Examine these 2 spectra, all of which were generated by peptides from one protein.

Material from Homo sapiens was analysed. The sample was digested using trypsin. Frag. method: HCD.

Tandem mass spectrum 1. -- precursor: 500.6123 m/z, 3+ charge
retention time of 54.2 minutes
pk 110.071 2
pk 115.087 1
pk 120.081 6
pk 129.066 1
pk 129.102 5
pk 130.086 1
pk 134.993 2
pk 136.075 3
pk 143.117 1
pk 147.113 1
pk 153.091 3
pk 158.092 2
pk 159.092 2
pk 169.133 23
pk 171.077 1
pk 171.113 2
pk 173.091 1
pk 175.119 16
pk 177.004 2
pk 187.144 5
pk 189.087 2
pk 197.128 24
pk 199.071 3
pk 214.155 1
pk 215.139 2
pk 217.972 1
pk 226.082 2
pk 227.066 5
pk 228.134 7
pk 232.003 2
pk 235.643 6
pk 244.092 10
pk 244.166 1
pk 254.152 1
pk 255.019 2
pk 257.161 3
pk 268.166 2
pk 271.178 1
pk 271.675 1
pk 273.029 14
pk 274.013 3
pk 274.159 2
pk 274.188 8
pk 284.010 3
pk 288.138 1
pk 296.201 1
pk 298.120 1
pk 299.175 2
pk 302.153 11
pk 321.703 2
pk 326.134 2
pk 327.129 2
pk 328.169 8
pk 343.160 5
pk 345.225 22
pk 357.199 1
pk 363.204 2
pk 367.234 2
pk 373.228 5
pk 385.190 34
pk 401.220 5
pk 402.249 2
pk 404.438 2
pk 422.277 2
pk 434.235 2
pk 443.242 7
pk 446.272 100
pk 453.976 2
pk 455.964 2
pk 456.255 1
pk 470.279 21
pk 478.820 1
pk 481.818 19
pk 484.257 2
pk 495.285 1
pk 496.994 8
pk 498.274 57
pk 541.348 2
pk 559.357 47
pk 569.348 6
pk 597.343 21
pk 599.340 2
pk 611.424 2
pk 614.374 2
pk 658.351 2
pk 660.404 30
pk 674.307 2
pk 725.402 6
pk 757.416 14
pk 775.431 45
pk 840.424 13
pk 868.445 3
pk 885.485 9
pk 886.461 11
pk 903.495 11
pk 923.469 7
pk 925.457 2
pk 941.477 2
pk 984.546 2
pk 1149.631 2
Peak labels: y1 (175.12), y2 (274.19), y3 (345.23), y4 (446.27), y5 (559.36), y6 (660.40), y7 (775.43), y8 (903.50), b2 (197.13), b3 (328.17), b4 (385.19), b5 (498.27), b6 (597.34), b7 (725.40), b8 (840.42), b9 (941.48), y1-17 (158.09), y2-17 (257.16), y5-18 (541.35), y5-18^2+ (271.18), y6-18^2+ (321.70), y7-18 (757.42), y8-18 (885.49), y8-17 (886.46), y8-18^2+ (443.24), y9-18 (984.55), b9-18 (923.47), a2 (169.13), a4 (357.20), a5 (470.28), a6 (569.35), GI-28 internal (143.12), GI internal (171.11), TA internal (173.09), TL-28 internal (187.14), TL internal (215.14), VQ internal (228.13), QD internal (244.09), VMG internal (288.14), MGI internal (302.15), VQD internal (343.16), VMGI internal (401.22)
Candidates, best first:
1. PVMGIVQDTLTAVR, probability 0.99

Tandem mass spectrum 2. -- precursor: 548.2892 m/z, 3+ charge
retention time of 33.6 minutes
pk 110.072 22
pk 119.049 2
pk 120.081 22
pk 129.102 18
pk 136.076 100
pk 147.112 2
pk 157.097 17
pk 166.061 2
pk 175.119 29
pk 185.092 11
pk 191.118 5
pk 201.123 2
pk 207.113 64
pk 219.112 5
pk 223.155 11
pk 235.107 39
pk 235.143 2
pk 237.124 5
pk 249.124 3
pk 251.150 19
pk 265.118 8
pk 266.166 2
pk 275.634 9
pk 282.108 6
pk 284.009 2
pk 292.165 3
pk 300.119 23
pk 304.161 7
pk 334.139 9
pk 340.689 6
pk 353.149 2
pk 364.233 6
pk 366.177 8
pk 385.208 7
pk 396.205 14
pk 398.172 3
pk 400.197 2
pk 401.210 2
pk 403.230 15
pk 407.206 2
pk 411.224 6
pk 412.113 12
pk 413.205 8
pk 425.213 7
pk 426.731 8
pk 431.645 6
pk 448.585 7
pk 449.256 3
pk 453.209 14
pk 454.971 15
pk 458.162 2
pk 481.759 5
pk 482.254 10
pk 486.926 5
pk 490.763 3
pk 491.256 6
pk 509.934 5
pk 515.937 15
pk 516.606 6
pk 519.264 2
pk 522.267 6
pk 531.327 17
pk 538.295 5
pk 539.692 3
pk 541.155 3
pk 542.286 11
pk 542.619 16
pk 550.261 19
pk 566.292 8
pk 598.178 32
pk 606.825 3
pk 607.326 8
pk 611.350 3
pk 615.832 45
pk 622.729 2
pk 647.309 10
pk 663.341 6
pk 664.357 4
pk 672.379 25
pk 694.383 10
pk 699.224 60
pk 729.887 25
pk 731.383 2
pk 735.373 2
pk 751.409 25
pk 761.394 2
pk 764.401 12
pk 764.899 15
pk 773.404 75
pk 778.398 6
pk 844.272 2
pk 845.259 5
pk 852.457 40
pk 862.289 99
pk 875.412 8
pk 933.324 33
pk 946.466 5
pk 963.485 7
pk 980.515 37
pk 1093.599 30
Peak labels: y1 (175.12), y2 (304.16), y3 (403.23), y4 (531.33), y4^2+ (266.17), y5 (694.38), y6 (751.41), y7 (852.46), y7^2+ (426.73), y8 (980.52), y8^2+ (490.76), y9 (1093.60), y10^2+ (615.83), y11^2+ (672.38), y11^3+ (448.59), y12^2+ (729.89), y12^3+ (486.93), y13^2+ (773.40), y13^3+ (515.94), b2 (185.09), b3 (300.12), b4 (413.21), b5 (550.26), b5^2+ (275.63), b6 (663.34), b7^2+ (396.21), y8-17 (963.49), y8-18^2+ (481.76), y9-18^2+ (538.30), y10-18^2+ (606.83), y13-18^2+ (764.40), b3-18 (282.11), a2 (157.10), a4 (385.21), a5 (522.27), prec-18^3+ (542.29), prec-17^3+ (542.62), LH-28 internal (223.16), LH internal (251.15), YK internal (292.17), LHL internal (364.23), DLH internal (366.18), SDLH internal (453.21), imm H (110.07), imm Y (136.08), y13-18^2+ M+1 (764.90)
Candidates, best first:
1. PSDLHLQTGYKVER, probability 0.99

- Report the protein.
  DNA-directed RNA polymerase II subunit RPB1 (POLR2A, P24928).